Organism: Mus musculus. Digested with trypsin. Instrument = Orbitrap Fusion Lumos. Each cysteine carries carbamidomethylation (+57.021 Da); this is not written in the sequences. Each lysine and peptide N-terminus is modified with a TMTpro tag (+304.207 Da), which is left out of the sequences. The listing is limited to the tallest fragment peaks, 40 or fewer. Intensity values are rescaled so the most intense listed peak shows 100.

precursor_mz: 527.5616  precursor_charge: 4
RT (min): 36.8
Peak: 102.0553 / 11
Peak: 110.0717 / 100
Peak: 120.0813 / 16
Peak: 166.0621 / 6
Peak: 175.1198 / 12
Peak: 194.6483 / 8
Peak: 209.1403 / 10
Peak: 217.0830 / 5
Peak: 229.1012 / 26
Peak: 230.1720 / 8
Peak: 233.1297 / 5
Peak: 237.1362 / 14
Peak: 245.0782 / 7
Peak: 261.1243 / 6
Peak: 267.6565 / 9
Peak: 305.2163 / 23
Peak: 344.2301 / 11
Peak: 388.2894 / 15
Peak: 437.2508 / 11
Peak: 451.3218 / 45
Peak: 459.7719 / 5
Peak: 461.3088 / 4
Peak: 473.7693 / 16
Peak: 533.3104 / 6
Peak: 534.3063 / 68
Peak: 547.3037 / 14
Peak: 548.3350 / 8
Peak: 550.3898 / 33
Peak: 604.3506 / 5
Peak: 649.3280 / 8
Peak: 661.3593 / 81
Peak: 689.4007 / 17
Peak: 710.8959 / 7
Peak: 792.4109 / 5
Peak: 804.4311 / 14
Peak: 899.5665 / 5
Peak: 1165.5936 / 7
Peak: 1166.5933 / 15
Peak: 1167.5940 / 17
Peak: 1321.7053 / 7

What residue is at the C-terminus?
Lysine, written K.

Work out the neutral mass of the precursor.
Computed: 2106.217 Da. Method: (m/z − 1.00728) × 4.

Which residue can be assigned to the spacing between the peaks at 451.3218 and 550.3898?
The two peaks differ by 99.0680; this matches valine (V), residue mass 99.0684.

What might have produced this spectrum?
RENLEFIDVHVK, 99%

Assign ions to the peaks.
110.0717: imm. H; 661.3593: b8^2; 451.3218: y1; 550.3898: y2; 305.2163: whole tag; 473.7693: b5^2; 120.0813: imm. F; 547.3037: b6^2; 237.1362: VH internal; 102.0553: imm. E; 344.2301: y3^2; 209.1403: VH-28 internal; 1321.7053: b8; 710.8959: b9^2